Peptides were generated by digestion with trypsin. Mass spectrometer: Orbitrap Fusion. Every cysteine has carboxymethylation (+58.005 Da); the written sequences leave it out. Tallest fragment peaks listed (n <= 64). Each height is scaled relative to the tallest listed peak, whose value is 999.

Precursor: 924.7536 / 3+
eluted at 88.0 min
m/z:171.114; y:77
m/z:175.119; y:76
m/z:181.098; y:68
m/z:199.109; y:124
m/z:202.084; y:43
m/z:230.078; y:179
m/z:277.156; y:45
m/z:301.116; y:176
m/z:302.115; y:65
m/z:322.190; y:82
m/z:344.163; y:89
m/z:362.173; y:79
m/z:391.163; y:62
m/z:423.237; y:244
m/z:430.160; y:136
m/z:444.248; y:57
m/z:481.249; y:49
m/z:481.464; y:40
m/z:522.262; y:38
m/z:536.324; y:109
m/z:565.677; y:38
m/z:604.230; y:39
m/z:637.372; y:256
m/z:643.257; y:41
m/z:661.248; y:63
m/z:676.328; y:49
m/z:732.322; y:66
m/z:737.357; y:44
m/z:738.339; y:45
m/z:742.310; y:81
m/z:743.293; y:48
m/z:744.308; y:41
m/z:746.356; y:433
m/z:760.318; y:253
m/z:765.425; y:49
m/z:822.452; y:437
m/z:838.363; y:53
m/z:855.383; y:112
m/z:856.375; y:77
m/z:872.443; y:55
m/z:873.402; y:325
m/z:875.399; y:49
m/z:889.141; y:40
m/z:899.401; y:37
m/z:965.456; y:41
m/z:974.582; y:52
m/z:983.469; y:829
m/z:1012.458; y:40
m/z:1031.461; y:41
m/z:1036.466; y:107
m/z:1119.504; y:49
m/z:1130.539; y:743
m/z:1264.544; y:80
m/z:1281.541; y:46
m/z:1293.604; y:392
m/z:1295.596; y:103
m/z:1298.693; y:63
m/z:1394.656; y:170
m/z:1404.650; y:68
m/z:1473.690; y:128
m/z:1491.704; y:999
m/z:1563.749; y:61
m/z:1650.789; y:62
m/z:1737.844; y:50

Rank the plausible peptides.
#1 NDAESSGVLYSSAPTYFCGQTLTFR, 0.99

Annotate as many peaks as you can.
171.114 -> internal-PT-CO; 175.119 -> y1; 181.098 -> internal-PT-H2O; 199.109 -> internal-PT; 202.084 -> a2; 230.078 -> b2; 277.156 -> internal-LY; 301.116 -> b3; 322.190 -> y2; 344.163 -> internal-PTY-H2O; 362.173 -> internal-PTY; 423.237 -> y3; 430.160 -> b4; 444.248 -> internal-QTLT; 536.324 -> y4; 604.230 -> b6; 637.372 -> y5; 661.248 -> b7; 732.322 -> a8; 737.357 -> y12-H2O++; 742.310 -> b8-H2O; 743.293 -> b8-NH3; 746.356 -> y12++; 760.318 -> b8; 765.425 -> y6; 822.452 -> y7; 855.383 -> b9-H2O; 856.375 -> b9-NH3; 873.402 -> b9; 965.456 -> y8-H2O; 983.469 -> y8; 1036.466 -> b10; 1130.539 -> y9; 1264.544 -> b13-NH3; 1293.604 -> y10; 1394.656 -> y11; 1473.690 -> y12-H2O; 1491.704 -> y12

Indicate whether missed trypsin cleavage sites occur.
No.

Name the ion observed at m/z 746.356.
The ion observed at m/z 746.356 is y12++. It represents the last 12 residues (PTYFCGQTLTFR), charge 2+.

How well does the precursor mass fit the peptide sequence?
Calculated m/z: 924.7534; error: +0.2 ppm.